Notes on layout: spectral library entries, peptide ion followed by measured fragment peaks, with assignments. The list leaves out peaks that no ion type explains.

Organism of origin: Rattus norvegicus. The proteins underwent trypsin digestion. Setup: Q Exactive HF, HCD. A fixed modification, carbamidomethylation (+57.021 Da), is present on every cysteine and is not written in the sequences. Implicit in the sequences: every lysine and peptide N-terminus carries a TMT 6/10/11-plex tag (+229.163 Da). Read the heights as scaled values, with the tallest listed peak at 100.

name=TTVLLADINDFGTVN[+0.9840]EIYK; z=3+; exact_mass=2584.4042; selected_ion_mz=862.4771
1) 102.056/9.83 <Imm-E>
2) 120.081/63.86 <Imm-F>
3) 136.076/26.13 <Imm-Y>
4) 230.170/67.09 <tag ion>
5) 300.155/10.98 <LAD internal>
6) 331.220/10.36 <b1>
7) 376.276/100.00 <y1>
8) 531.334/21.83 <b3>
9) 539.340/87.59 <y2>
10) 644.422/45.38 <b4>
11) 652.425/23.89 <y3>
12) 757.510/40.92 <b5>
13) 781.474/20.95 <y4>
14) 828.545/28.38 <b6>
15) 896.495/56.31 <y5>
16) 943.574/60.25 <b7>
17) 995.565/18.06 <y6>
18) 1056.648/17.77 <b8>
19) 1153.630/19.14 <y8>
20) 1285.712/21.57 <b10>
$$$$
Chance of being right: 0.99